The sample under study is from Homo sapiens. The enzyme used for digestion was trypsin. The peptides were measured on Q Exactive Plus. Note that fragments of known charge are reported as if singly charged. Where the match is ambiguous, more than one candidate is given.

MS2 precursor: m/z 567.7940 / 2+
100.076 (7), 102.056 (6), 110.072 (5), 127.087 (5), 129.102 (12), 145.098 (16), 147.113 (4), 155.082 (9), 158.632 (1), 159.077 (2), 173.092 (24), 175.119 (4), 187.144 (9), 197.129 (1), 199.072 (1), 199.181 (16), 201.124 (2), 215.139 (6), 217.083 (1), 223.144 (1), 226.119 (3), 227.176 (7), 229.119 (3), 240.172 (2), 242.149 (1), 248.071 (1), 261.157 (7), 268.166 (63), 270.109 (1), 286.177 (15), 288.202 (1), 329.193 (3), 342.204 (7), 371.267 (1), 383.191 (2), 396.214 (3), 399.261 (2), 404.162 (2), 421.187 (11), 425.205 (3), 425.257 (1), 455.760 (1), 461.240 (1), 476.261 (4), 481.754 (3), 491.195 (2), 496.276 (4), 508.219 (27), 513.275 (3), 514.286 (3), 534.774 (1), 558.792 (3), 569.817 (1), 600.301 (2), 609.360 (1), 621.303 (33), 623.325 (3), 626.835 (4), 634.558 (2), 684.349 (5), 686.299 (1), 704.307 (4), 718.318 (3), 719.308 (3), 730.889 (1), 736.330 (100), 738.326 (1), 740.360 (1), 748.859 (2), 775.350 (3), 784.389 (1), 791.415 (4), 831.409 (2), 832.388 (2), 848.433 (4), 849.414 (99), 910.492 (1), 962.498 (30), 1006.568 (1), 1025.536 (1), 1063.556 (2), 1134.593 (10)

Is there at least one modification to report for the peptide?
Yes, specifically carbamidomethylation on C8.

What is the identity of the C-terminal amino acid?
Residue: lysine (K).

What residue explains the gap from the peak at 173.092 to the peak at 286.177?
The step is 113.085; leucine or isoleucine (L/I) has residue mass 113.084 and matches it.

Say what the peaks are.
147.113 y1
261.157 y2
421.187 y3
508.219 y4
621.303 y5
736.330 y6
849.414 y7
962.498 y8
481.754 y8++
1063.556 y9
173.092 b2
286.177 b3
399.261 b4
514.286 b5
129.102 y1-H2O
404.162 y3-NH3
491.195 y4-NH3
718.318 y6-H2O
719.308 y6-NH3
831.409 y7-H2O
832.388 y7-NH3
155.082 b2-H2O
268.166 b3-H2O
496.276 b5-H2O
609.360 b6-H2O
145.098 a2
371.267 a4
558.792 p-H2O++
187.144 internal TI-CO
197.129 internal TI-H2O
199.181 internal IL-CO
201.124 internal LS
215.139 internal TI
227.176 internal IL
229.119 internal LD
248.071 internal SC[Carbamidomethyl]
342.204 internal ILD

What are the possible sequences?
#1 ATILDLSC[Carbamidomethyl]NK - 99%

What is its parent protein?
Leucine-rich repeat-containing protein 59 (LRRC59, Q96AG4), residues 41 to 50.

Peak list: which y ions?
y1, y2, y3, y4, y5, y6, y7, y8 and y9.

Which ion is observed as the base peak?
What appears at m/z 736.330 is y6, namely the last 6 residues (DLSCNK), charge 1+.